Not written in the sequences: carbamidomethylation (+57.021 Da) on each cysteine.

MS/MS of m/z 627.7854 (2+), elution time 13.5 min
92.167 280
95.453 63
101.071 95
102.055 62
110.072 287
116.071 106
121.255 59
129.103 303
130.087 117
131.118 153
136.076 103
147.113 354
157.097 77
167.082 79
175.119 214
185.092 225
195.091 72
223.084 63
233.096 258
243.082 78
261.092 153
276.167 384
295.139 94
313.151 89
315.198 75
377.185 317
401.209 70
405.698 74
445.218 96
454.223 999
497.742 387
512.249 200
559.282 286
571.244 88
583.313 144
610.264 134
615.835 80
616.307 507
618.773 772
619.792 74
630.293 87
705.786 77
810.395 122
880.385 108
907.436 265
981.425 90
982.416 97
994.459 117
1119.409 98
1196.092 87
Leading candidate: EMSPGHGPGETR (0.99)
Elemental formula: C50H79N17O19S
Precursor mass error: +8.3 ppm
Bonds covered: 8 of 11
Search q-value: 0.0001
From protein: Band 4.1-like protein 2 (Epb41l2, O70318)
Neutral mass: 1253.556 Da
Residues whose order the peaks leave open: E1-M2, P8-E10
Peak labels:
  102.055 a1
  110.072 imm(H)
  157.097 internal SP-28
  167.082 internal SP-18
  175.119 y1
  185.092 internal SP
  233.096 a2
  243.082 b2-18
  261.092 b2
  276.167 y2
  377.185 y7(2+)
  405.698 y8(2+)
  445.218 y9-18(2+)
  454.223 y9(2+)
  497.742 y10(2+)
  559.282 y5
  616.307 y6
  618.773 prec-18(2+)
  810.395 y8
  907.436 y9
  994.459 y10

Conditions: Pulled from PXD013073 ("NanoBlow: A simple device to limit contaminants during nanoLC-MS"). The sample was obtained from Mus musculus. Sample conditions: material: brain tryptic digest; dose: 100 ng peptide injected. Digestion of the proteins employed trypsin. Measured on Q Exactive (HCD).